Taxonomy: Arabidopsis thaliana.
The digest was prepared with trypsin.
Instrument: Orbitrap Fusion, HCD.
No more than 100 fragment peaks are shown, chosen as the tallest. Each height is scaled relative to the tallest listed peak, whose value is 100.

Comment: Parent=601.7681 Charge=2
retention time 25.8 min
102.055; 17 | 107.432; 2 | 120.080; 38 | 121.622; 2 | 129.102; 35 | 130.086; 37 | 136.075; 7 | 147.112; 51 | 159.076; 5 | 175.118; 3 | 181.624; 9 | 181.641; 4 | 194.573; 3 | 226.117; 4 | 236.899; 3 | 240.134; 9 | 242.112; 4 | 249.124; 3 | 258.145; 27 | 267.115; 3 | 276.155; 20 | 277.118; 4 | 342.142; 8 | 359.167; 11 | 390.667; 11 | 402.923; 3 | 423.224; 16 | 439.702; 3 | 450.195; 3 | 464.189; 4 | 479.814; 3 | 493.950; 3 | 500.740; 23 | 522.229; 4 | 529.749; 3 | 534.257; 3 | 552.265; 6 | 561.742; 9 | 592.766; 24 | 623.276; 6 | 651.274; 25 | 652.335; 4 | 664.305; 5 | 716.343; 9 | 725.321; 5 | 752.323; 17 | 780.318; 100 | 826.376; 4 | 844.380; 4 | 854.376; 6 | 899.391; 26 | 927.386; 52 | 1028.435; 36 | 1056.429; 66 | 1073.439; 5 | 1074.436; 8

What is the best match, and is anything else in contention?
  SDRYEEFEK: near certain

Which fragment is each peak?
- b6, 780.318
- b8, 1056.429
- b7, 927.386
- y1, 147.112
- imm F, 120.080
- y1-NH3, 130.086
- a8, 1028.435
- y1-H2O, 129.102
- y2-H2O, 258.145
- a7, 899.391
- b5, 651.274
- precursor-H2O++, 592.766
- y7++, 500.740
- y2, 276.155
- imm E, 102.055
- a6, 752.323
- y3, 423.224
- b3, 359.167
- b6++, 390.667
- b3-NH3, 342.142
- imm Y, 136.075
- y4, 552.265
- a5, 623.276
- b4, 522.229
- int EF, 277.118
- y6, 844.380
- y4-H2O, 534.257
- int EF-CO, 249.124

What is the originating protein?
2-Cys peroxiredoxin BAS1-like, chloroplastic (At5g06290, Q9C5R8), residues 134 to 142 (other genes whose proteins hold it: 4).

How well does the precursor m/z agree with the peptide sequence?
The mass error is -2.9 ppm, as the calculated m/z is 601.7698.

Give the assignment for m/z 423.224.
The peak at m/z 423.224 is the ion y3, which here means the last 3 residues (FEK), charge 1+.